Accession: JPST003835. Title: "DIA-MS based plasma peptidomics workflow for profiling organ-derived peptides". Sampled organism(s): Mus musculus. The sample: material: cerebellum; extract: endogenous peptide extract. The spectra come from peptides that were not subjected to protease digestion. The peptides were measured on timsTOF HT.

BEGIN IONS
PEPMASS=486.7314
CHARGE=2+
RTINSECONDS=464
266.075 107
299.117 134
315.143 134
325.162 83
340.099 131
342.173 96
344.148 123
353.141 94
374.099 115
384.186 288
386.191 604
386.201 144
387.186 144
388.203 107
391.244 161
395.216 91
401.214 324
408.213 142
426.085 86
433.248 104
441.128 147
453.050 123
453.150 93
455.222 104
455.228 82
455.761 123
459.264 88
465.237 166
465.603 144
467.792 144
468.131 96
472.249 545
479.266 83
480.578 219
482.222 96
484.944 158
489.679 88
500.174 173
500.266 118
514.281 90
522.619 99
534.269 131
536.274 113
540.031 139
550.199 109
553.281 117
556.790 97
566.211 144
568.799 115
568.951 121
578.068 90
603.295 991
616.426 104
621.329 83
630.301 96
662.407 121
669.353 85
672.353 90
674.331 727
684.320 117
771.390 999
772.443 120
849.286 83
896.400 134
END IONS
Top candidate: SNPAMAPRE - high, 99%
Formula: C39H65N13O14S; Theoretical neutral mass: 971.4495 Da; Cleavages seen: 5 of 8; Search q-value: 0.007; Protein's organism: Mus musculus
Interpreted peaks: 771.390 is y(7) | 603.295 is y(5) | 674.331 is y(6) | 386.191 is y(7)²⁺ | 472.249 is y(4) | 401.214 is y(3) | 384.186 is y(3)-NH3 | 455.222 is y(4)-NH3 | 353.141 is b(4)-NH3